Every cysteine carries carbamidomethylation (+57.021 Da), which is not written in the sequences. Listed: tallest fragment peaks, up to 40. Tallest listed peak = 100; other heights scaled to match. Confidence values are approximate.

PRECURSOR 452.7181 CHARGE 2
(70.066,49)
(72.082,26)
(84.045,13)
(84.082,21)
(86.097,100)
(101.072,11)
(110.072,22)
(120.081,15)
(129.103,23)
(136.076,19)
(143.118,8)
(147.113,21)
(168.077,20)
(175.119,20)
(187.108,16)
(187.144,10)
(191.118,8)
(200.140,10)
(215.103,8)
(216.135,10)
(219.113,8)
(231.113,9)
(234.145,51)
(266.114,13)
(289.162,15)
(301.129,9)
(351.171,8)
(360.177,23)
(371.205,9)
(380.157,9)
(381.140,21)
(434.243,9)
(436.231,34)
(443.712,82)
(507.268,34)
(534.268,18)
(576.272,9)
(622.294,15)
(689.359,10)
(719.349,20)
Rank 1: QGPDAFNR (99%)
PTMs: none | Formula: C38H57N13O13 | Theoretical neutral mass: 903.4199 Da | Precursor mass error: +2.0 ppm | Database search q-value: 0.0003 | From protein: Nucleolar pre-ribosomal-associated protein 2 (URB2, P47108) | Location: 893-900 | Organism: Saccharomyces cerevisiae
Peak assignments:
175.119	y(1)
289.162	y(2)
436.231	y(3)
507.268	y(4)
622.294	y(5)
719.349	y(6)
360.177	y(6)^2
351.171	y(6)-H2O^2
168.077	b(2)-H2O
266.114	b(3)-NH3
380.157	b(4)-H2O
381.140	b(4)-NH3
101.072	a(1)
443.712	p-H2O^2
191.118	internal AF-CO
219.113	internal AF
70.066	imm. P
84.045	imm. Q-NH3
120.081	imm. F

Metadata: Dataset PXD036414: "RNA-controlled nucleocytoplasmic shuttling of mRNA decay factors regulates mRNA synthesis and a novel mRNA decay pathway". The material is from Saccharomyces cerevisiae. Conditions of this sample: treatment: anti-FLAG pull-down (bait Xrn1-FLAG); extract: SDS-PAGE in-gel tryptic digest. Peptides were generated by digestion with trypsin. Instrument: Q Exactive; fragmentation: HCD.